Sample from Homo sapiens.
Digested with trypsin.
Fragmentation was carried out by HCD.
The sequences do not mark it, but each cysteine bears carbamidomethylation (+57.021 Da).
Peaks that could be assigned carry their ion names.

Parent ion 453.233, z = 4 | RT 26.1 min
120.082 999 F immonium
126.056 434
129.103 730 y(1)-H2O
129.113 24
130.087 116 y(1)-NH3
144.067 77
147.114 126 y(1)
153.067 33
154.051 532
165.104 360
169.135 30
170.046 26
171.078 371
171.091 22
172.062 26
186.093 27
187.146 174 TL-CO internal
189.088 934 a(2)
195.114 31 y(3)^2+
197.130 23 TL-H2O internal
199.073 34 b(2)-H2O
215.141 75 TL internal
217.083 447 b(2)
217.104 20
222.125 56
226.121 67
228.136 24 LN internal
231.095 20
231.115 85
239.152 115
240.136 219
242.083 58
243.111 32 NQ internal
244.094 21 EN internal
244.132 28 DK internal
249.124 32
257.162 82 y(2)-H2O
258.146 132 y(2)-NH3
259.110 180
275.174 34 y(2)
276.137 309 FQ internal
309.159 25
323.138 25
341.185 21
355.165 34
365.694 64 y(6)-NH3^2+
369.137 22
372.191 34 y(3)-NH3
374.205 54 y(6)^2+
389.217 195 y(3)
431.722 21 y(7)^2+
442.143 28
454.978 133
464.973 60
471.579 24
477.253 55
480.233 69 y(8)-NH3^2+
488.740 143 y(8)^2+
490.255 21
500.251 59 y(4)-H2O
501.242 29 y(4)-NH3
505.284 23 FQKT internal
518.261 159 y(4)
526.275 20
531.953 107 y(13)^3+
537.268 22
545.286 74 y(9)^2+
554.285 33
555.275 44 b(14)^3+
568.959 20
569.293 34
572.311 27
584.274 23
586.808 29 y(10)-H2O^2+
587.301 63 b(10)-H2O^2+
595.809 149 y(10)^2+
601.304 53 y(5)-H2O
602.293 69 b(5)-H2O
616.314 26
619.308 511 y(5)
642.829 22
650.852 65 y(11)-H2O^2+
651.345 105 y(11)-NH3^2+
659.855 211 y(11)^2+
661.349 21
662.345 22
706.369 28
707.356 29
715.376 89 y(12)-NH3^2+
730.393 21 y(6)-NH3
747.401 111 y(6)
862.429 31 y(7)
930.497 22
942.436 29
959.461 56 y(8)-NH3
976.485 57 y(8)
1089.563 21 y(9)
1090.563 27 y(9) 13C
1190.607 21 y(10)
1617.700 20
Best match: SEFQKTLNDKTENQK [99%]
Theoretical neutral mass: 1808.8905 Da
Organism: Homo sapiens
Stretches of unproven order: S1-E2, F3-Q4